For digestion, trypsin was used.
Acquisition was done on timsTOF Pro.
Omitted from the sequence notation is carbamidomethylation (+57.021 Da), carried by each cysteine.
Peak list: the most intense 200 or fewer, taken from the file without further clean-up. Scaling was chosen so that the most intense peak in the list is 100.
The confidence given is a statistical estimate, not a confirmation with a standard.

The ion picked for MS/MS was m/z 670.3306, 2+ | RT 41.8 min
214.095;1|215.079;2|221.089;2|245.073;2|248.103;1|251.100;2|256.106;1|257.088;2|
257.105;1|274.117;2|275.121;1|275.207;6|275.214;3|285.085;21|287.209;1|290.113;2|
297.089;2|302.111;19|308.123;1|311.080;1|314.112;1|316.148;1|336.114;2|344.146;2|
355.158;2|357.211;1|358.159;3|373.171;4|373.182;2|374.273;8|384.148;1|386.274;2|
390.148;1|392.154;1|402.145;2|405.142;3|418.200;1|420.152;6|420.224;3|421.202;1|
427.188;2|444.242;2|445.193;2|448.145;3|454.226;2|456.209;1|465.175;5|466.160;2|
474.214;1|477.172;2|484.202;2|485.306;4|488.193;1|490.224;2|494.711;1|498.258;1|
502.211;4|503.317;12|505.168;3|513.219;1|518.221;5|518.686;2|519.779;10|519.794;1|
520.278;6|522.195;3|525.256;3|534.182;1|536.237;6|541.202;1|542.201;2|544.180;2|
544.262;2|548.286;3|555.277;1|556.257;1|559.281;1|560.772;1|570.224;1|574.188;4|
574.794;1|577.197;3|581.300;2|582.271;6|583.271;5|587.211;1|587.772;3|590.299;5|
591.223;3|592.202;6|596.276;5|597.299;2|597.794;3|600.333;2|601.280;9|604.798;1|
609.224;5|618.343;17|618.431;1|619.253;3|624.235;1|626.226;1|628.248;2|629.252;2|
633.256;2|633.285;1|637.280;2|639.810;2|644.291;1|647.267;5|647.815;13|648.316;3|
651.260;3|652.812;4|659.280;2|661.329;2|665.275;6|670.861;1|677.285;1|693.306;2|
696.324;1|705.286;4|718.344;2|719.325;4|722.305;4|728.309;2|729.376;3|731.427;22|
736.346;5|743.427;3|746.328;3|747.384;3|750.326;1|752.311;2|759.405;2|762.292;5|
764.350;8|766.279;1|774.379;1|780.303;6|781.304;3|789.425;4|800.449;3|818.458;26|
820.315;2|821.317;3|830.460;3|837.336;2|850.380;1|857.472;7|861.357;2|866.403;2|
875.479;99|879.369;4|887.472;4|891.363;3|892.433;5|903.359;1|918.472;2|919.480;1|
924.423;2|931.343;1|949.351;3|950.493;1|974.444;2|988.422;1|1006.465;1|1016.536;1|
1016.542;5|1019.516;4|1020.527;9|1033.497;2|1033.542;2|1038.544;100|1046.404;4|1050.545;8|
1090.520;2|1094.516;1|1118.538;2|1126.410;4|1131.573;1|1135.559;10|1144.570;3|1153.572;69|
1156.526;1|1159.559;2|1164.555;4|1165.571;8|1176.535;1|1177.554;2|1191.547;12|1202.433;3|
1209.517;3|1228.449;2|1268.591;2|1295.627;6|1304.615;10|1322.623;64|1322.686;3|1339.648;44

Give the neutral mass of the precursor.
It comes to 1338.647 Da, via (m/z − 1.00728) × 2.

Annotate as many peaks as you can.
internal-YG at 221.089, internal-DE at 245.073, a2 at 274.117, a2 M+1 at 275.121, y2 at 275.207, b2 at 302.111, internal-SLD at 316.148, internal-DEV at 344.146, y6-18^2 at 357.211, internal-LDE at 358.159, internal-GSLD at 373.171, y3 at 374.273, internal-SLDE at 445.193, b3 at 465.175, y4-18 at 485.306, y4 at 503.317, y9^2 at 519.779, y9^2 M+1 at 520.278, b4 at 522.195, b5-18 at 591.223, y5-18 at 600.333, b5 at 609.224, y5 at 618.343, prec-18^2 at 661.329, b6 at 722.305, y6 at 731.427, y7-18 at 800.449, y7 at 818.458, b7 at 837.336, y8-18 at 857.472, y8 at 875.479, y9-18 at 1020.527, y9 at 1038.544, y10-18 at 1135.559, y10 at 1153.572, prec at 1339.648

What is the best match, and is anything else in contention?
WDYGSLDEVKK
Confidence: near certain
Likely also present: YSGDEGALQCLK (2+), giving b2 at 251.100, b3 at 308.123, y3 at 420.224, y4 at 548.286, y7 at 789.425, y8 at 918.472, y9 at 1033.497, y10 at 1090.520, y11 at 1177.554